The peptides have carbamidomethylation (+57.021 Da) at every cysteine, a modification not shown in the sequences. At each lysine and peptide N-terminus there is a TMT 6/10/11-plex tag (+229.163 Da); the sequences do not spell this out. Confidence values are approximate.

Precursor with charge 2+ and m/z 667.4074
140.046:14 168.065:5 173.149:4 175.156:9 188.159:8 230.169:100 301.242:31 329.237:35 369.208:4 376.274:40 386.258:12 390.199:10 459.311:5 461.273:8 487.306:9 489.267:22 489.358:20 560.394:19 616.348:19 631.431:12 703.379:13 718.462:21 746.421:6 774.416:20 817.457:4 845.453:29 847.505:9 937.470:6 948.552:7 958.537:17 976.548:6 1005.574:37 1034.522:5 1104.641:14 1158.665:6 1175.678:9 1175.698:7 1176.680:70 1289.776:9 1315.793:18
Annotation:
- 230.169: tag ion
- 301.242: a(1)
- 329.237: b(1)
- 376.274: y(1)
- 386.258: b(2)
- 459.311: a(3)
- 487.306: b(3)
- 489.358: y(2)
- 560.394: y(3)
- 616.348: b(4)
- 631.431: y(4)
- 703.379: b(5)
- 718.462: y(5)
- 746.421: a(6)
- 774.416: b(6)
- 817.457: a(7)
- 845.453: b(7)
- 847.505: y(6)
- 948.552: y(7)
- 958.537: b(8)
- 1005.574: y(8)
Proposed peptides: {"VGTESAALK": "secure, 99%"}
Modified residues: only the fixed ones
Elemental formula: C53[13C]8H106N12[15N]2O18
Calculated mass: 1332.8019 Da
Mass error: -1.2 ppm
Matched intensity: 67%
Bonds covered: 8 of 8

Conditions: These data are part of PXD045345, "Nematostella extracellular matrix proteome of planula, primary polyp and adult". Taxon: Nematostella vectensis. Experimental condition: material: decellularized mesoglea (extracellular matrix). For digestion, trypsin was used. Instrument = Q Exactive.